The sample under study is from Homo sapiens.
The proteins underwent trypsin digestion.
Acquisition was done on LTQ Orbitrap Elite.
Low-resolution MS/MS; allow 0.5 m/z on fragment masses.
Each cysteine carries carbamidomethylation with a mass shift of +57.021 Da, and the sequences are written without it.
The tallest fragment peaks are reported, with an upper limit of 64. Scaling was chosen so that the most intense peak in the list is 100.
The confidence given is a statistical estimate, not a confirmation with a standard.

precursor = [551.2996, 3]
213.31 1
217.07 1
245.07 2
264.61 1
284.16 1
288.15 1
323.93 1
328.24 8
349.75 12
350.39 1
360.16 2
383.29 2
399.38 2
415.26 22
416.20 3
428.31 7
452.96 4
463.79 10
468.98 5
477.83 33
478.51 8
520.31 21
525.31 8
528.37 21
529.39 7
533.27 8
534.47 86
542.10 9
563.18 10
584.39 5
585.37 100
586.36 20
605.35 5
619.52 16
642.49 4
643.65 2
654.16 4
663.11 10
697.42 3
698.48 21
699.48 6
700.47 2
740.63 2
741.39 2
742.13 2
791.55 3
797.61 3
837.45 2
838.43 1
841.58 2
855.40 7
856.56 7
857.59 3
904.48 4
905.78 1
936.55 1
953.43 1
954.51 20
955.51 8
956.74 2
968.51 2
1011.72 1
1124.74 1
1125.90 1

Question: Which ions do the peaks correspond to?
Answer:
328.24	y2+
415.26	y3+
528.37	y4+
585.37	y5+
698.48	y6+
349.75	y6++
797.61	y7+
855.40	b7+
428.31	b7++
954.51	b8+
477.83	b8++
534.47	b9++
563.18	b10++
619.52	b11++
663.11	b12++
525.31	b9-H2O++
416.20	y3+ 13C
529.39	y4+ 13C
586.36	y5+ 13C
699.48	y6+ 13C
955.51	b8+ 13C

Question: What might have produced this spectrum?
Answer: YGR[Label:13C(6)]EDLDVLGLSFR[Label:13C(6)]
Estimated confidence: almost certain, 99%
Not ruled out: nothing close

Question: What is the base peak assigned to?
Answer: Peak at m/z 585.37, assigned y5+: the last 5 residues (GLSFR), charge 1+.

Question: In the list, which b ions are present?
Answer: b7, b8, b9, b10, b11 and b12.

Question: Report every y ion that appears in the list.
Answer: y2, y3, y4, y5, y6 and y7.

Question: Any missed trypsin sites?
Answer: Missed sites: 0.